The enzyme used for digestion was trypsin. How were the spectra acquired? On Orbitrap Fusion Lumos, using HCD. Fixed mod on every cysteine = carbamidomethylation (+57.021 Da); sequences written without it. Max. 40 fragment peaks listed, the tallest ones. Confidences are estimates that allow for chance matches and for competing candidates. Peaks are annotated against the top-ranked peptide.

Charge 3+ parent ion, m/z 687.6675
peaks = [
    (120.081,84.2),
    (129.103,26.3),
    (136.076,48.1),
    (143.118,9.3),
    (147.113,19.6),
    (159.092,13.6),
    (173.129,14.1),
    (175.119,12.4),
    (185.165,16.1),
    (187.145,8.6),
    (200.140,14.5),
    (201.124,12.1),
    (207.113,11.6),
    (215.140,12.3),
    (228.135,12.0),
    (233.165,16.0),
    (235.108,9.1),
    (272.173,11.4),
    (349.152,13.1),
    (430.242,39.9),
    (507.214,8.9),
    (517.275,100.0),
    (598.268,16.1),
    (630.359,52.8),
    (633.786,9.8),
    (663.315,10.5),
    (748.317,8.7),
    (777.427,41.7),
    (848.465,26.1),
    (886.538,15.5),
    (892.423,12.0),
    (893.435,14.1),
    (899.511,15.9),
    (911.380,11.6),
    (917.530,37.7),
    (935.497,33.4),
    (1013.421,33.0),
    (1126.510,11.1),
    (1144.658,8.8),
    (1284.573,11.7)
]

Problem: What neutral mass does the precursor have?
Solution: The m/z less the proton mass (1.00728), all multiplied by 3, is 2059.981 Da.

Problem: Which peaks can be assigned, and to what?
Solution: y1 (175.119), y2 (272.173), y4 (430.242), y5 (517.275), y6 (630.359), y7 (777.427), y8 (848.465), y9 (935.497), b8 (1013.421), b8^2 (507.214), b9 (1126.510), b11 (1284.573), y4-NH3^2 (207.113), b10-H2O^2 (598.268), b11-H2O^2 (633.786), int(LS-CO) (173.129), int(NL-CO) (200.140), int(LS) (201.124), int(NL) (228.135), immonium F (120.081)

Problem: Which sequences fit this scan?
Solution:
* LMHICEDNLSAFLSGTPR (99%)

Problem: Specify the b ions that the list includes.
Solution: b8, b9 and b11.

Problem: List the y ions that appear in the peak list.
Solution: y1, y2, y4, y5, y6, y7, y8 and y9.

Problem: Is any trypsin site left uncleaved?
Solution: Missed sites: 0.

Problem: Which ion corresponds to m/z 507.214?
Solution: That's b8^2 at m/z 507.214, in other words the first 8 residues (LMHICEDN), charge 2+.